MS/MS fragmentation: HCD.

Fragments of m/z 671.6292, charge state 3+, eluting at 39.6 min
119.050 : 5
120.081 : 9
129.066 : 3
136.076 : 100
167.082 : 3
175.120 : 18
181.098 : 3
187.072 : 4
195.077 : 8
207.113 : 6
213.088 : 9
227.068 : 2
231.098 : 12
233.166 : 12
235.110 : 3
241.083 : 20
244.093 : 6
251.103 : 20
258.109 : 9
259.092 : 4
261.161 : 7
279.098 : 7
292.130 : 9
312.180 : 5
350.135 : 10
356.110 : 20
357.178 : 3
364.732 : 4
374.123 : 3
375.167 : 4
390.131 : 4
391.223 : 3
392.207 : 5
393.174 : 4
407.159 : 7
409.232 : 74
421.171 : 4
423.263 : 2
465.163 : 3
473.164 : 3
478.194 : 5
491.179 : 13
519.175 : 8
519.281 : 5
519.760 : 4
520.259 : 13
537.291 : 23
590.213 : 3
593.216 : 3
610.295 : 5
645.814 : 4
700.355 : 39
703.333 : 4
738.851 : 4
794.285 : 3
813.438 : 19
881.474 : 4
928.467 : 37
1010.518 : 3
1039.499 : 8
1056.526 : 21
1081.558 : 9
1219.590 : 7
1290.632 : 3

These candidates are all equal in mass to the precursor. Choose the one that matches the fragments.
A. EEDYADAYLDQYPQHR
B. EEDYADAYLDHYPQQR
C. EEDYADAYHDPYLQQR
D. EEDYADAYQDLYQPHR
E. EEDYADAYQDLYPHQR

The answer is EEDYADAYQDLYQPHR, option D.

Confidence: 99%
Peak annotations:
136.076	Imm-Y
175.120	y1
187.072	internal AD
207.113	internal YA-CO
231.098	a2
235.110	internal YA
241.083	b2-H2O
244.093	internal QD
251.103	internal DY-CO
258.109	internal ADA
259.092	b2
279.098	internal DY
292.130	internal YQ
312.180	y2
350.135	internal DYA
356.110	b3-H2O
357.178	internal QDL
374.123	b3
391.223	y3-H2O
392.207	y3-NH3
407.159	internal YQD
409.232	y3
421.171	internal YADA
465.163	internal DYAD
478.194	internal DAYQ
519.175	b4-H2O
519.281	y4-H2O
519.760	y8-H2O^2
520.259	y4-NH3
537.291	y4
590.213	b5-H2O
610.295	y9^2
645.814	y10^2
700.355	y5
703.333	y11^2
738.851	y12^2
794.285	b7
813.438	y6
928.467	y7
1039.499	y8-NH3
1056.526	y8
1219.590	y9
1290.632	y10